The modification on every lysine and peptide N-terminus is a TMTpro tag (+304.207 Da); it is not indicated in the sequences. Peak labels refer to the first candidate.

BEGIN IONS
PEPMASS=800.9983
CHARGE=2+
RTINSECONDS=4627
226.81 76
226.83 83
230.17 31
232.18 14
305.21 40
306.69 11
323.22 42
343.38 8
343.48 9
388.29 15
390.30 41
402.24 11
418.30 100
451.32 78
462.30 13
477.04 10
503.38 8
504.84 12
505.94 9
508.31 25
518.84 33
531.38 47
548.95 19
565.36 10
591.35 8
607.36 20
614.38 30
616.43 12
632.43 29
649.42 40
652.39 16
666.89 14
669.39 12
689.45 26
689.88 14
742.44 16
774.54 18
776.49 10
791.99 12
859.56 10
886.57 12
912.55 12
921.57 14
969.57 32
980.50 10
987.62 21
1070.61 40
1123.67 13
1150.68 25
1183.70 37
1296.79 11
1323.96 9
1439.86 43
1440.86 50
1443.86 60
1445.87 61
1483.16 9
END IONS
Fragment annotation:
* 305.21 = whole tag
* 390.30 = a1
* 418.30 = b1
* 451.32 = y1
* 503.38 = a2
* 531.38 = b2
* 614.38 = y2
* 632.43 = b3
* 689.45 = b4
* 742.44 = y4
* 791.99 = precursor-H2O++
* 859.56 = b6
* 912.55 = y6
* 969.57 = y7
* 987.62 = b8
* 1070.61 = y8
* 1150.68 = b9
* 1183.70 = y9
Candidates:
1. ILTGLGGAYK (99%)
Chemical formula: C62[13C]14H127N13[15N]4O19; Theoretical neutral mass: 1599.9845 Da; Precursor error: -1.5 ppm; Intensity explained: 41%; Bond coverage: 7 of 9; Source protein: Thiol-disulfide oxidoreductase (yuxK, Q6ML07); Protein's organism: Bdellovibrio bacteriovorus; Order taken from the database: L5-G6, G7-A8

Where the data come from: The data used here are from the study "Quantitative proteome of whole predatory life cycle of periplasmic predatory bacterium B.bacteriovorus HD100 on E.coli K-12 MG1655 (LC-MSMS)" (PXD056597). The specimen is from Bdellovibrio bacteriovorus HD100. The sample: strain: HD100 and K-12 MG1655; material: cell pellet; genotype: wild type; medium: Ca/HEPES buffer. The digest was prepared with trypsin. The mass spectrometer was Orbitrap Fusion Lumos.